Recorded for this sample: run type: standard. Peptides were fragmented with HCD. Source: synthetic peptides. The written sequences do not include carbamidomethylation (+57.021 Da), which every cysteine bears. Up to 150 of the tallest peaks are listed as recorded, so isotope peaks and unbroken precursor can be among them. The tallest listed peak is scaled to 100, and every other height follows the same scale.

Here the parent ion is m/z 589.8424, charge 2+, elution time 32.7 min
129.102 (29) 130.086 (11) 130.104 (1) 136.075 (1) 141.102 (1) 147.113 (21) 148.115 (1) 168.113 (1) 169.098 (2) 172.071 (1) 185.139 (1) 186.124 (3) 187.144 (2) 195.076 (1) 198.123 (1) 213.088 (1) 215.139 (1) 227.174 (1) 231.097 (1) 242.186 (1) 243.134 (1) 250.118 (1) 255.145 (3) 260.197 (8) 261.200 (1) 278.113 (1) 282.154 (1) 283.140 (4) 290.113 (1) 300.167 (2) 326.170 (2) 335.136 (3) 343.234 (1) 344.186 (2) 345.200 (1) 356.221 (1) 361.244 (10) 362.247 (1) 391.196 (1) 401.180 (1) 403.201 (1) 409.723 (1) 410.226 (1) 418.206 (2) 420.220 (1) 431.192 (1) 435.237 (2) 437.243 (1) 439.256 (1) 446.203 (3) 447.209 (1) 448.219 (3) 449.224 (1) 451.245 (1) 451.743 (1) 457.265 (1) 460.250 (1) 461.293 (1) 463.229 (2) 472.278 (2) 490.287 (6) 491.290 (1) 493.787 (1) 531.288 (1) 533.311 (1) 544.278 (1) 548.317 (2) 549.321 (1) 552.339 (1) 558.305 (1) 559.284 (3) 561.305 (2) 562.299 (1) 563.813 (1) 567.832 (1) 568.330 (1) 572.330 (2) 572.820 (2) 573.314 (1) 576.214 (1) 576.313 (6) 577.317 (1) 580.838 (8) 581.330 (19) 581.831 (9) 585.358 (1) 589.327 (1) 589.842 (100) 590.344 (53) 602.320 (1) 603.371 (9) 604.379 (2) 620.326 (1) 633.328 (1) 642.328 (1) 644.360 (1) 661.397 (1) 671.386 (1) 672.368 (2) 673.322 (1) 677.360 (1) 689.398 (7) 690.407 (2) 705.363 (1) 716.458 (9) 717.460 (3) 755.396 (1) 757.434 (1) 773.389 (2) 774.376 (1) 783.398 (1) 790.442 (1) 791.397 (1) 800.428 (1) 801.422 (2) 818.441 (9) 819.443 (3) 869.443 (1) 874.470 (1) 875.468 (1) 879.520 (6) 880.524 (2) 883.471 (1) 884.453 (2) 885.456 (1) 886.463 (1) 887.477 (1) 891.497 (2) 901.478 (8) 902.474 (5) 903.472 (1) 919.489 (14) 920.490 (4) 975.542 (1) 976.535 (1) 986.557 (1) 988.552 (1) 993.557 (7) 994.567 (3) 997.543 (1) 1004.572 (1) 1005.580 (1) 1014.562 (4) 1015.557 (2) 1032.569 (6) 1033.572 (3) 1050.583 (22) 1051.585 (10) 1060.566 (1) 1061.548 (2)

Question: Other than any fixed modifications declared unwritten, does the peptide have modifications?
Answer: No.

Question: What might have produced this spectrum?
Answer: KGNYLLETIK
Confidence: 0.99

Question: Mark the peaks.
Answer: 129.102 y1-18, 130.086 y1-17, 130.104 y1-18 isotope, 136.075 Imm-Y, 147.113 y1, 148.115 y1 isotope, 168.113 b2-18, 169.098 b2-17, 172.071 GN internal, 186.124 b2, 187.144 TI-28 internal, 213.088 ET-18 internal, 215.139 TI internal, 227.174 LL internal, 231.097 ET internal, 242.186 y2-18, 243.134 LE internal, 250.118 NY-28 internal, 260.197 y2, 261.200 y2 isotope, 278.113 NY internal, 282.154 b3-18, 283.140 b3-17, 300.167 b3, 335.136 GNY internal, 343.234 y3-18, 345.200 b6^2, 356.221 LLE internal, 361.244 y3, 362.247 y3 isotope, 391.196 NYL internal, 409.723 b7^2, 410.226 b7^2 isotope, 435.237 a4, 446.203 b4-17, 447.209 b4-17 isotope, 448.219 GNYL internal, 449.224 GNYL internal isotope, 451.245 b8-18^2, 451.743 b8-18^2 isotope, 457.265 LLET internal, 460.250 b8^2, 463.229 b4, 472.278 y4-18, 490.287 y4, 491.290 y4 isotope, 548.317 a5, 549.321 a5 isotope, 558.305 b5-18, 559.284 b5-17, 576.313 b5, 577.317 b5 isotope, 580.838 parent-18^2, 581.330 parent-17^2, 581.831 parent-17^2 isotope, 585.358 y5-18, 589.842 parent^2, 590.344 parent^2 isotope, 603.371 y5, 604.379 y5 isotope, 671.386 b6-18, 672.368 b6-17, 689.398 b6, 690.407 b6 isotope, 716.458 y6, 717.460 y6 isotope, 790.442 a7, 800.428 b7-18, 801.422 b7-17, 818.441 b7, 819.443 b7 isotope, 879.520 y7, 880.524 y7 isotope, 891.497 a8, 901.478 b8-18, 902.474 b8-18 isotope, 903.472 b8-18 2nd isotope, 919.489 b8, 920.490 b8 isotope, 976.535 y8-17, 993.557 y8, 994.567 y8 isotope, 1004.572 a9, 1005.580 a9 isotope, 1014.562 b9-18, 1015.557 b9-18 isotope, 1032.569 b9, 1033.572 b9 isotope, 1050.583 y9, 1051.585 y9 isotope

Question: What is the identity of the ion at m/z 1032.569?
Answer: m/z 1032.569 is assigned as b9, that is, the first 9 residues (KGNYLLETI), charge 1+.

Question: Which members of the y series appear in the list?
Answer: y1, y2, y3, y4, y5, y6, y7, y8 and y9.

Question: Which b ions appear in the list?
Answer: b2, b3, b4, b5, b6, b7, b8 and b9.

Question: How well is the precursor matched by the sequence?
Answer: Calculation gives m/z 589.8426, hence an error of -0.4 ppm.